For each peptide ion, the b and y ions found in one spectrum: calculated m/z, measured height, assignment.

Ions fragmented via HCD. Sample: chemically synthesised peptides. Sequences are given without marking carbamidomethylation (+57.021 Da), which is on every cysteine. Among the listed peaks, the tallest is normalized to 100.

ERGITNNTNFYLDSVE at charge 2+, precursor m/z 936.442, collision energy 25
1. 813.381/100.0 (b14++)
2. 1147.549/82.9 (b10)
3. 769.865/75.3 (b13++)
4. 1310.612/66.7 (b11)
5. 1423.696/51.0 (b12)
6. 655.810/50.4 (b11++)
7. 712.352/46.6 (b12++)
8. 247.129/45.6 (y2)
9. 1000.481/38.9 (b9)
10. 562.272/34.6 (y5)
11. 725.335/33.6 (y6)
12. 574.278/30.4 (b10++)
13. 449.188/29.4 (y4)
14. 456.257/26.7 (b4)
15. 886.438/26.2 (b8)
16. 1538.723/24.5 (b13)
17. 334.161/24.4 (y3)
18. 785.390/20.2 (b7)
19. 862.916/19.5 (b15++)
20. 148.060/19.0 (y1)
21. 557.304/16.1 (b5)
22. 671.347/14.6 (b6)
23. 872.404/12.4 (y7)
24. 1625.755/10.4 (b14)
25. 286.151/10.2 (b2)
26. 500.744/5.0 (b9++)
27. 1087.494/4.0 (y9)
28. 1416.628/3.8 (y12)
29. 986.447/2.8 (y8)

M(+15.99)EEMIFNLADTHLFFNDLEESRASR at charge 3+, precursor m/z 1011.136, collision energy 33
1. 1191.577/100.0 (y20++)
2. 406.128/75.4 (b3)
3. 911.448/72.9 (y15++)
4. 277.085/47.0 (b2)
5. 1118.043/39.0 (y19++)
6. 1004.480/34.8 (y17++)
7. 537.168/30.6 (b4)
8. 1061.022/29.5 (y18++)
9. 1248.119/20.1 (y21++)
10. 947.490/18.8 (y8)
11. 175.119/18.3 (y1)
12. 968.961/16.9 (y16++)
13. 1313.640/16.3 (y22++)
14. 860.924/15.1 (y14++)
15. 1378.161/14.1 (y23++)
16. 792.394/12.2 (y13++)

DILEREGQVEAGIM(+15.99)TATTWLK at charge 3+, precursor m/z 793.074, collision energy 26
1. 941.469/100.0 (b8)
2. 967.492/98.2 (y8)
3. 820.456/63.6 (y7)
4. 649.323/51.7 (b12++)
5. 229.118/48.1 (b2)
6. 1297.638/43.0 (b12)
7. 1040.537/39.3 (b9)
8. 585.293/39.0 (b10++)
9. 147.113/38.8 (y1)
10. 719.409/38.2 (y6)
11. 1137.597/35.0 (y10)
12. 1240.617/33.6 (b11)
13. 1169.580/32.9 (b10)
14. 1208.634/31.7 (y11)
15. 604.821/31.2 (y11++)
16. 648.372/28.8 (y5)
17. 484.250/28.0 (y8++)
18. 342.202/24.9 (b3)
19. 471.238/22.5 (b8++)
20. 471.245/22.5 (b4)
21. 520.772/21.1 (b9++)
22. 620.812/19.8 (b11++)
23. 756.389/18.7 (b6)
24. 779.383/18.4 (b14++)
25. 547.324/16.8 (y4)
26. 1337.677/16.4 (y12)
27. 446.276/15.6 (y3)
28. 314.177/14.8 (b5++)
29. 1018.510/14.1 (y18++)
30. 569.302/14.0 (y10++)
31. 260.197/13.8 (y2)
32. 540.792/13.0 (y9++)
33. 829.906/11.6 (b15++)
34. 1410.722/11.0 (b13)
35. 627.346/10.9 (b5)

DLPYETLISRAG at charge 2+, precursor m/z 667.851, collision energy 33
1. 553.796/100.0 (y10++)
2. 846.468/45.8 (y8)
3. 717.425/40.5 (y7)
4. 503.294/32.4 (y5)
5. 1106.584/24.3 (y10)
6. 1009.531/23.8 (y9)
7. 616.378/21.7 (y6)
8. 390.210/20.6 (y4)
9. 229.118/12.4 (b2)
10. 326.171/7.0 (b3)
11. 303.178/6.3 (y3)
12. 719.325/1.8 (b6)
13. 618.277/1.8 (b5)
14. 147.076/1.6 (y2)
15. 832.409/1.1 (b7)
16. 489.234/1.0 (b4)
17. 610.338/1.0 (y11++)
18. 505.269/0.9 (y9++)
19. 1188.626/0.6 (b10)
20. 630.335/0.5 (b11++)

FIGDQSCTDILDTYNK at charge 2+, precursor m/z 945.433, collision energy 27
1. 261.156/100.0 (y2)
2. 261.160/100.0 (b2)
3. 1329.599/82.2 (y11)
4. 640.294/79.3 (y5)
5. 753.378/75.5 (y6)
6. 1629.706/73.6 (y14)
7. 1629.710/73.6 (b14)
8. 525.267/64.0 (y4)
9. 1242.567/49.3 (y10)
10. 1082.536/45.1 (y9)
11. 424.219/33.6 (y3)
12. 981.489/31.9 (y8)
13. 866.462/30.0 (y7)
14. 433.208/29.5 (b4)
15. 871.899/20.2 (y15++)
16. 561.267/18.6 (b5)
17. 815.357/17.7 (y14++)
18. 1457.658/17.6 (y12)
19. 1024.404/15.9 (b9)
20. 318.181/15.2 (b3)
21. 1137.488/12.5 (b10)
22. 147.113/11.6 (y1)
23. 1572.685/11.6 (y13)
24. 648.299/9.6 (b6)
25. 1250.572/7.7 (b11)
26. 729.332/7.3 (y12++)
27. 1365.599/6.3 (b12)
28. 808.329/5.1 (b7)
29. 1466.647/2.9 (b13)
30. 909.377/2.5 (b8)
31. 621.787/2.2 (y10++)
32. 786.846/1.7 (y13++)

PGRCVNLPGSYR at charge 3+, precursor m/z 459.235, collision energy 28
1. 579.289/100.0 (y5)
2. 342.666/43.5 (b6++)
3. 290.148/38.7 (y5++)
4. 684.325/29.4 (b6)
5. 482.236/19.0 (y4)
6. 797.409/13.0 (b7)
7. 399.208/11.8 (b7++)
8. 285.644/4.7 (b5++)
9. 570.282/4.2 (b5)
10. 639.822/4.0 (y11++)
11. 692.373/3.8 (y6)
12. 175.119/3.2 (y1)
13. 425.214/2.8 (y3)
14. 346.690/1.6 (y6++)
15. 338.182/1.3 (y2)
16. 806.416/1.2 (y7)
17. 155.081/1.0 (b2)
18. 471.213/0.5 (b4)
19. 447.734/0.5 (b8++)
20. 236.110/0.5 (b4++)
21. 311.183/0.4 (b3)